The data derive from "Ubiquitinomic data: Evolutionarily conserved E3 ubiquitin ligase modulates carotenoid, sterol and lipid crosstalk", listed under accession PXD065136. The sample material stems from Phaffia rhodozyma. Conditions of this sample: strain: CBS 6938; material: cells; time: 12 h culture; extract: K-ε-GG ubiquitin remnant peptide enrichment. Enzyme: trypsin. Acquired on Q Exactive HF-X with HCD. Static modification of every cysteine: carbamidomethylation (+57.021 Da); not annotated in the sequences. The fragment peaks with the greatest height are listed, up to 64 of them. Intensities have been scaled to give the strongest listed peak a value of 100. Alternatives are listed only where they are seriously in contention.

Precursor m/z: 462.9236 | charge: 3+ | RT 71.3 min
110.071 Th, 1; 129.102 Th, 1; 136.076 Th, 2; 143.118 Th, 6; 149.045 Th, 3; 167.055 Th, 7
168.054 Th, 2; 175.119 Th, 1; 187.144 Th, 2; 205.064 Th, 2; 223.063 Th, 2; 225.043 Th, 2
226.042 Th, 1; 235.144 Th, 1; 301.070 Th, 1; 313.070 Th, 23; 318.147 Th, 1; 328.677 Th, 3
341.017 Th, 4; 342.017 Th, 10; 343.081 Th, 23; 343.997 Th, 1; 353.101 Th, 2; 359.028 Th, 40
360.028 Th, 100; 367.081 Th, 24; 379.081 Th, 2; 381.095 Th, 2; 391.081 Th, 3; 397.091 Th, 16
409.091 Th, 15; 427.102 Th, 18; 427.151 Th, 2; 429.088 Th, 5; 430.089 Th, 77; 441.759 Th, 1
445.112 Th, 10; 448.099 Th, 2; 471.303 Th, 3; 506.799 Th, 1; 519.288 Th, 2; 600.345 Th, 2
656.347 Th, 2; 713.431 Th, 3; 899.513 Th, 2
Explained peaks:
- y_1 +R, 175.12
- y_4 +PAK, 471.30
- y_5 +E, 600.35
- y_6 +I, 713.43
- y_7 +W, 899.51
- y_8 2+ +L, 506.80
- a_2, 143.12
Assignment: GIGM(ox)LWIEPAKR (90%)
Modifications: oxidation on M4 | Mass error: +0.0 ppm | Matched intensity: 4% | Bond coverage: 6 of 11 | Protein: Chromatin remodelling complex atpase chain (A0A0F7SQW8) | Protein positions: 744-755 | Precursor neutral mass: 1385.749 Da | Order not fixed by the main ion series: G1-M4, P9-K11